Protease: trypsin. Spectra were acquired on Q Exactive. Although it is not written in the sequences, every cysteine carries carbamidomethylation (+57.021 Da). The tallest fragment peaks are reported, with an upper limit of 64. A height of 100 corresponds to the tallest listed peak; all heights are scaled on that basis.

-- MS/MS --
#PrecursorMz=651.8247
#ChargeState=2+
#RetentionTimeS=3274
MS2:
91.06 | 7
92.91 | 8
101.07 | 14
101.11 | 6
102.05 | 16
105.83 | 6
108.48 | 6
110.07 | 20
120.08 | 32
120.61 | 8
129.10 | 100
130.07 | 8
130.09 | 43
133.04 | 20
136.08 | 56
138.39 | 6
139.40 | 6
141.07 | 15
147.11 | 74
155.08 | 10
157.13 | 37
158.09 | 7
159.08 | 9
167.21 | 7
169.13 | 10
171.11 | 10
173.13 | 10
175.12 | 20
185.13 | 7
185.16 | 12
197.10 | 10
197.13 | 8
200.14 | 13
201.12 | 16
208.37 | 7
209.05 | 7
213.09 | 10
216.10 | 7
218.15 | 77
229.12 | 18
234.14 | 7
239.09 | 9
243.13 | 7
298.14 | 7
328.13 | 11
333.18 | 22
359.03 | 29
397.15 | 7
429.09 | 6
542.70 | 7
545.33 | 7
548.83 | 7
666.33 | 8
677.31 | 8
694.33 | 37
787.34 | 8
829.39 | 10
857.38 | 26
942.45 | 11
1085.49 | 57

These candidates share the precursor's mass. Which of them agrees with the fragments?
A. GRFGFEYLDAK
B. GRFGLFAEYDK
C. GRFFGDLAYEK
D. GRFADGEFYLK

A, peptide GRFGFEYLDAK. Matched b and y ions stand at 6 for A, 2 for B, 2 for C and 2 for D.

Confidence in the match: confident
Interpreted peaks: 101.11 immonium K, 102.05 immonium E, 120.08 immonium F, 129.10 y1-H2O, 130.09 y1-NH3, 136.08 immonium Y, 147.11 y1, 197.10 b2-NH3, 200.14 y2-H2O, 201.12 y2-NH3, 218.15 y2, 229.12 int. LD, 333.18 y3, 666.33 a6, 677.31 b6-NH3, 694.33 b6, 942.45 y8, 1085.49 b9